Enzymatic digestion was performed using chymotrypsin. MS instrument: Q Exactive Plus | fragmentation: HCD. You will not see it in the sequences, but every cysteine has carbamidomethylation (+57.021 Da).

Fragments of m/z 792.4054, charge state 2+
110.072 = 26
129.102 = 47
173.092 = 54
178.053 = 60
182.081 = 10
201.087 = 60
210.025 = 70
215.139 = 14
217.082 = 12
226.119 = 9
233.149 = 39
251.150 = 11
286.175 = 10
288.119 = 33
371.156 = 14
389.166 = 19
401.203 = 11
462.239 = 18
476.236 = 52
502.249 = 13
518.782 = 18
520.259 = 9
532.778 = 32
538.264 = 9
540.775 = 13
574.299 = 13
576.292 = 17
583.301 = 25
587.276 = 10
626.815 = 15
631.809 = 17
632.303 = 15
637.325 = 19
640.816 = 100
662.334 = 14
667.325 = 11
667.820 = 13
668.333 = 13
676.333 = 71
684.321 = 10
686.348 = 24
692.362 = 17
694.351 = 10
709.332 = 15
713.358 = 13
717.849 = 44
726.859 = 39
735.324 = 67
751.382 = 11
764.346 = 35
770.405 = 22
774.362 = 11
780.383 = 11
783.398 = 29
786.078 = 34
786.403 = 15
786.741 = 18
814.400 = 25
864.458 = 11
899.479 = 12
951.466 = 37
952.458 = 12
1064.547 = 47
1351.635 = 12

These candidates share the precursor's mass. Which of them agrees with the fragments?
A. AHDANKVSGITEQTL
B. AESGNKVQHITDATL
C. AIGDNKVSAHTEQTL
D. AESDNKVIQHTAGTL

Which one? B, AESGNKVQHITDATL. In terms of matched b and y ions, the counts are 4 for A, 17 for B, 4 for C and 7 for D.

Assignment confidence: 99%
Fragment matches:
110.072  H immonium
173.092  a2
201.087  b2
215.139  y2-H2O
217.082  internal ES
233.149  y2
251.150  internal HI
286.175  y3-H2O
288.119  b3
389.166  internal TDAT
401.203  y4-H2O
476.236  b9++
502.249  y5-H2O
520.259  y5
532.778  b10++
574.299  b11-H2O++
583.301  b11++
587.276  b6
631.809  b12-H2O++
632.303  b12-NH3++
640.816  b12++
667.325  b13-H2O++
667.820  b13-NH3++
668.333  b7-H2O
676.333  b13++
686.348  b7
692.362  y13++
717.849  b14-H2O++
726.859  b14++
770.405  y7
783.398  parent-H2O++
814.400  b8
951.466  b9
1064.547  b10